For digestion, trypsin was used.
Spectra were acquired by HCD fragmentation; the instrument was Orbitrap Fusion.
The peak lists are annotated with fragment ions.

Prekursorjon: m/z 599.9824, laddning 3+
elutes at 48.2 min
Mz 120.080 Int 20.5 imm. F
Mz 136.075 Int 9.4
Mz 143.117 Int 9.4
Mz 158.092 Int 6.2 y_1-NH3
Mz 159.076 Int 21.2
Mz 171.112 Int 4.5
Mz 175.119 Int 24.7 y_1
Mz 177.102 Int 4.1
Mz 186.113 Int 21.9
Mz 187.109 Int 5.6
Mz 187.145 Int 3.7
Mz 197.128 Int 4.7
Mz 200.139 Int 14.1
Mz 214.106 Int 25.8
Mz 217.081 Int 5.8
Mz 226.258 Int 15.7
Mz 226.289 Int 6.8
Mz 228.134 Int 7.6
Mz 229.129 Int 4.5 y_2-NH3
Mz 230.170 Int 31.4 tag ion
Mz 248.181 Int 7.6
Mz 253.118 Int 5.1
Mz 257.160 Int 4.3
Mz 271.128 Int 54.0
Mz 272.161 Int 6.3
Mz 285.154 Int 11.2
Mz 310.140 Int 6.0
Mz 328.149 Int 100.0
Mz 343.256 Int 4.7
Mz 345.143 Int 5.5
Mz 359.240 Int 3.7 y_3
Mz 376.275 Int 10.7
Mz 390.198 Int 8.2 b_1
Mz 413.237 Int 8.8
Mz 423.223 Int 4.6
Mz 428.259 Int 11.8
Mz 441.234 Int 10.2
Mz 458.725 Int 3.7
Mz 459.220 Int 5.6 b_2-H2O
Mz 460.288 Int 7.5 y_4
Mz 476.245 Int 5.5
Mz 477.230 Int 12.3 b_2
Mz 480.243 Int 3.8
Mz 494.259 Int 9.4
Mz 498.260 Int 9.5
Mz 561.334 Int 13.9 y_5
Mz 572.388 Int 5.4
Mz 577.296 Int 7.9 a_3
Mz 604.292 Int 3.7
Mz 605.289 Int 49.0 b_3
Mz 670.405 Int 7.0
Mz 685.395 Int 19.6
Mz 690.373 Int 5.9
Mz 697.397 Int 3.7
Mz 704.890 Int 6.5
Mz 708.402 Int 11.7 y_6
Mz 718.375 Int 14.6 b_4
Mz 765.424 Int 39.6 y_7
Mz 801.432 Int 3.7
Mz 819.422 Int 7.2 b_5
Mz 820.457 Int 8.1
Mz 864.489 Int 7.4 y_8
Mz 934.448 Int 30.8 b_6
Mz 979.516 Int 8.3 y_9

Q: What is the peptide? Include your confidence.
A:
* [+229.1629]-C[+57.0215]SQLTDVGFTTLAR (very high)

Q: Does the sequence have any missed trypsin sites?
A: Count: 0.